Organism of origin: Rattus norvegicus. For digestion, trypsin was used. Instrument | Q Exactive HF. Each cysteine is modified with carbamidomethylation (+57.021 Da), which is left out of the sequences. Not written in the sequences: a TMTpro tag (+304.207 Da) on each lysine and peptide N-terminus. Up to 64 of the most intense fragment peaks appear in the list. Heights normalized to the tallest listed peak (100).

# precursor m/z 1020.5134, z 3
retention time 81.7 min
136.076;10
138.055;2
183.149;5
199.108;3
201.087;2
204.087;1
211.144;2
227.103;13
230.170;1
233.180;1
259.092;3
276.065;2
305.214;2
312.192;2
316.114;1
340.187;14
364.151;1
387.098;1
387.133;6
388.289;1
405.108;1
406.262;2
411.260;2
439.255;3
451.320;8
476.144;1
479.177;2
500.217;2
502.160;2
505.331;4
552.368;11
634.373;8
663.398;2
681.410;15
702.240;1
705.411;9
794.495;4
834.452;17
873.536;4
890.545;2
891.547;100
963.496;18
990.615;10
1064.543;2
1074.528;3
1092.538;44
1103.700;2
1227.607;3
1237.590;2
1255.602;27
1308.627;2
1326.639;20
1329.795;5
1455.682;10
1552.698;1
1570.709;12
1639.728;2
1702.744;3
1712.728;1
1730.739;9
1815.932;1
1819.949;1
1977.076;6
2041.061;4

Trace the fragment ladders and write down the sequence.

The precursor sits at m/z 1020.5134 with charge 3+, so the neutral mass is 3058.518 Da.

Take water plus a proton (19.018) as the start and read the y series from the C-terminus:
y1 451.320: +432.302 = K(+304.21)
y2 552.368: +101.048 = T
y3 681.410: +129.042 = E
y4 794.495: +113.085 = L/I
y5 891.547: +97.052 = P
y6 990.615: +99.068 = V
y7 1103.700: +113.085 = L/I
y9 1329.795: +226.095 = a gap (could be E + P, in either order)
Last y ion to MH+: 1729.73 = residues not identified by this step

b series, N-terminal end first, starting from the mass of a proton (1.007):
b1 406.262: +405.255 = T with the terminal +304.21
b2 505.331: +99.069 = V
b3 634.373: +129.042 = E
b4 705.411: +71.038 = A
b5 834.452: +129.041 = E
b6 963.496: +129.044 = E
b7 1092.538: +129.042 = E
b8 1255.602: +163.064 = Y
b9 1326.639: +71.037 = A
b10 1455.682: +129.043 = E
b11 1570.709: +115.027 = D
b12 1730.739: +160.030 = C(+57.02)

Reading, N- to C-terminus: TVEAEEEYAEDC<gap 226.095>LVPLETK (unresolved stretches are given as masses). Read L as L or I.

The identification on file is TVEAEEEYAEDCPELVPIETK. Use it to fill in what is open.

226.095: PE, 226.095 by calculation
The whole peptide comes to 3058.519 Da, against 3058.518 measured.

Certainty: 0.99
Peak annotations: 891.547 [y5], 1092.538 [b7], 1255.602 [b8], 1326.639 [b9], 963.496 [b6], 834.452 [b5], 681.410 [y3], 340.187 [int. PEL], 227.103 [int. PE], 1570.709 [b11], 552.368 [y2], 1455.682 [b10], 990.615 [y6], 136.076 [Imm-Y], 1730.739 [b12], 705.411 [b4], 451.320 [y1], 634.373 [b3], 387.133 [int. CPE], 183.149 [int. PI-28], 1329.795 [y9], 794.495 [y4], 873.536 [y5-18], 505.331 [b2], 1702.744 [a12], 1227.607 [a8], 199.108 [int. PE-28], 439.255 [int. PELV], 259.092 [int. EE], 1074.528 [b7-18], 663.398 [y3-18], 211.144 [int. PI], 201.087 [int. EA], 1237.590 [b8-18], 406.262 [b1], 1064.543 [a7], 276.065 [int. DC], 1103.700 [y7], 305.214 [tag ion], 502.160 [int. EDCP], 479.177 [int. YAED], 500.217 [int. CPEL], 1308.627 [b9-18], 316.114 [int. AED], 1552.698 [b11-18], 405.108 [int. EDC], 364.151 [int. EYA], 387.098 [int. EDC-18], 476.144 [int. AEDC], 1712.728 [b12-18]